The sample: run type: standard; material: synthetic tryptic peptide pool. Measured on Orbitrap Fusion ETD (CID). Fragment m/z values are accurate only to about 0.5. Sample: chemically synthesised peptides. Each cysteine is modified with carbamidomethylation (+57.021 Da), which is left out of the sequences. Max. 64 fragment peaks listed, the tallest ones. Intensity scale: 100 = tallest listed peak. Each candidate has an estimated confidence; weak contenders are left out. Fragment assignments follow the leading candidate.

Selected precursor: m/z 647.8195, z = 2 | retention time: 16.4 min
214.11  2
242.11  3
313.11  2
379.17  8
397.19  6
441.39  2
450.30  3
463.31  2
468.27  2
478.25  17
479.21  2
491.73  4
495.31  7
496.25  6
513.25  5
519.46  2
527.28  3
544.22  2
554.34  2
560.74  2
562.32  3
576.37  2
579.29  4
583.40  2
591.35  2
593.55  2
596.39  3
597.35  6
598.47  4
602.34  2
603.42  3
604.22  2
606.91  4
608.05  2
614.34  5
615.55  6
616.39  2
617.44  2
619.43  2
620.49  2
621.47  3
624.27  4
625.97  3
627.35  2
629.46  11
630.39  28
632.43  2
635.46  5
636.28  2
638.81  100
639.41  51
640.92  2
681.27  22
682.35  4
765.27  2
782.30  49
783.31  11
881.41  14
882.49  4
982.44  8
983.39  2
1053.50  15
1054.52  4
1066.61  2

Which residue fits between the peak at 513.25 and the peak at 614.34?
The gap equals 101.09 and corresponds to threonine (T), which has a residue mass of 101.05.

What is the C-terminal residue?
The residue is lysine (K).

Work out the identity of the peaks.
624.27 = y5, 681.27 = y6 +G, 782.30 = y7 +T, 881.41 = y8 +V, 982.44 = y9 +T, 491.73 = y9^2, 1053.50 = y10 +A, 527.28 = y10^2, 242.11 = b2 +QI, 513.25 = b5 +ATV, 614.34 = b6 +T, 397.19 = b4-NH3, 495.31 = b5-H2O, 596.39 = b6-H2O, 597.35 = b6-NH3, 214.11 = a2, 638.81 = precursor-H2O^2, 682.35 = y6 isotope, 783.31 = y7 isotope, 882.49 = y8 isotope, 983.39 = y9 isotope, 1054.52 = y10 isotope

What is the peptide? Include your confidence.
1. QIATVTGNM[+15.9949]ESK - 99%